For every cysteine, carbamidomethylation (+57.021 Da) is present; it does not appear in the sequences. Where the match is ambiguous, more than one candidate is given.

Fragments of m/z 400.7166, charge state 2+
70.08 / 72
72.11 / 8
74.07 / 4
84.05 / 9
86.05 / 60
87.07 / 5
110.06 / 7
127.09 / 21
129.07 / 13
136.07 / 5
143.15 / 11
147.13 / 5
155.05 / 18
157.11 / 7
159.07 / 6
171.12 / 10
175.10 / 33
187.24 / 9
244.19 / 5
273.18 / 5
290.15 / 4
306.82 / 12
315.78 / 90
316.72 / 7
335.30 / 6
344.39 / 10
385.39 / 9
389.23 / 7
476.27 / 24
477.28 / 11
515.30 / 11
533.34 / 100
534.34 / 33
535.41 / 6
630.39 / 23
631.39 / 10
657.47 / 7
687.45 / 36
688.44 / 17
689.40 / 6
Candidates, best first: {"LGPGSVDR": "firm"}
PTMs: none; Calculated mass: 799.4188 Da; Mass error: -0.2 ppm; Protein match: Ubiquinol cytochrome c oxidoreductase, putative (TGME49_320220, A0A125YZC1); Position in protein: 315-322; Organism: Toxoplasma gondii; Precursor neutral mass: 799.419 Da; Stretches of unproven order: none
Peak labels:
175.10	y(1)
290.15	y(2)
389.23	y(3)
476.27	y(4)
533.34	y(5)
630.39	y(6)
315.78	y(6)^2+
687.45	y(7)
344.39	y(7)^2+
171.12	b(2)
157.11	y(1)-18
273.18	y(2)-17
515.30	y(5)-18
306.82	y(6)-18^2+
335.30	y(7)-18^2+
143.15	a(2)
70.08	Imm-P
72.11	Imm-V
477.28	y(4) iso1
534.34	y(5) iso1
631.39	y(6) iso1
688.44	y(7) iso1

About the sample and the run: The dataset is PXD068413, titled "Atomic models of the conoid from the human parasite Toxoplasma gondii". Sampled organism(s): Toxoplasma gondii. Digestion of the proteins employed trypsin. For these measurements the instrument was Orbitrap Eclipse. Fragments were measured at unit resolution, so match them within 0.5 m/z.